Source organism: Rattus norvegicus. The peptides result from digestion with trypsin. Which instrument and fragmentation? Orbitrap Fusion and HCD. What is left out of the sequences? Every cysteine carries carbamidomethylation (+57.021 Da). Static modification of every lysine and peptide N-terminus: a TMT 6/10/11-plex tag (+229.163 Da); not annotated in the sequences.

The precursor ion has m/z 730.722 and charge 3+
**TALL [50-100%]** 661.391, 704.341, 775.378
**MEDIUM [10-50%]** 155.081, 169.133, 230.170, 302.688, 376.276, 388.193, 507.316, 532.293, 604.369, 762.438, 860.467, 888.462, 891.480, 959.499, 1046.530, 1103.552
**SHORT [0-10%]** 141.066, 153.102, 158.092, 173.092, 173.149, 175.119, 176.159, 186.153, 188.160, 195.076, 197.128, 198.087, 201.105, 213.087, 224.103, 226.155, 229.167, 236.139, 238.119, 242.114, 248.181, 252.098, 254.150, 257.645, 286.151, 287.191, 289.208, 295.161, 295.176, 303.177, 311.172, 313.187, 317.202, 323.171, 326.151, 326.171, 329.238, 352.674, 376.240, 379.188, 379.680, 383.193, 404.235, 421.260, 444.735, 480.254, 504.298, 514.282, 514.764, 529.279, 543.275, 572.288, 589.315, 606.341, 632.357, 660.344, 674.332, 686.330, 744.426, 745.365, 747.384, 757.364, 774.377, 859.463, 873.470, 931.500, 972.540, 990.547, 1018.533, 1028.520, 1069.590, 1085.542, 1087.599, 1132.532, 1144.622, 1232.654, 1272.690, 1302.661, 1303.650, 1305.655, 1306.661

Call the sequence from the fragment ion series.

The precursor, m/z 730.722 with charge state 3+, has neutral mass 2189.144 Da.

y series, reading in from the C-terminus, initial value water plus a proton (19.018):
y1 376.276: +357.258 = K(+229.16)
y2 507.316: +131.040 = M
y3 604.369: +97.053 = P
y4 661.391: +57.022 = G
y5 762.438: +101.047 = T
y6 891.480: +129.042 = E
y7 990.547: +99.067 = V
y8 1087.599: +97.052 = P
y9 1144.622: +57.023 = G
The gap from the last y ion to the whole peptide (MH+) is 1045.53, which corresponds to a gap, left open

b ladder (N-terminus first), start = proton (1.007):
b1 317.202: +316.195 = S with the terminal +229.16
b2 404.235: +87.033 = S
b3 532.293: +128.058 = Q
b4 589.315: +57.022 = G
b5 704.341: +115.026 = D
b6 775.378: +71.037 = A
b7 888.462: +113.084 = L/I
b8 959.499: +71.037 = A
b9 1046.530: +87.031 = S
b10 1103.552: +57.022 = G

The spectrum is assigned to SSQGDALASGPVETGPMK, calculated mass 2189.140 Da. The ladders do not distinguish L from I.

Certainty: confident
Peak annotations: 155.081 is int. GP, 169.133 is int. PV-CO, 197.128 is int. PV, 224.103 is int. SGP-H2O, 230.170 is whole tag, 242.114 is int. SGP, 254.150 is int. GPV, 289.208 is a1, 302.688 is y3^2+, 317.202 is b1, 326.171 is int. PVE, 376.240 is a2, 376.276 is y1, 383.193 is int. GPVE, 404.235 is b2, 504.298 is a3, 507.316 is y2, 514.282 is b3-H2O, 532.293 is b3, 572.288 is b4-NH3, 589.315 is b4, 604.369 is y3, 661.391 is y4, 686.330 is b5-H2O, 704.341 is b5, 744.426 is y5-H2O, 747.384 is a6, 757.364 is b6-H2O, 762.438 is y5, 775.378 is b6, 860.467 is a7, 873.470 is y6-H2O, 888.462 is b7, 891.480 is y6, 931.500 is a8, 959.499 is b8, 972.540 is y7-H2O, 990.547 is y7, 1018.533 is a9, 1028.520 is b9-H2O, 1046.530 is b9, 1069.590 is y8-H2O, 1085.542 is b10-H2O, 1087.599 is y8, 1103.552 is b10, 1144.622 is y9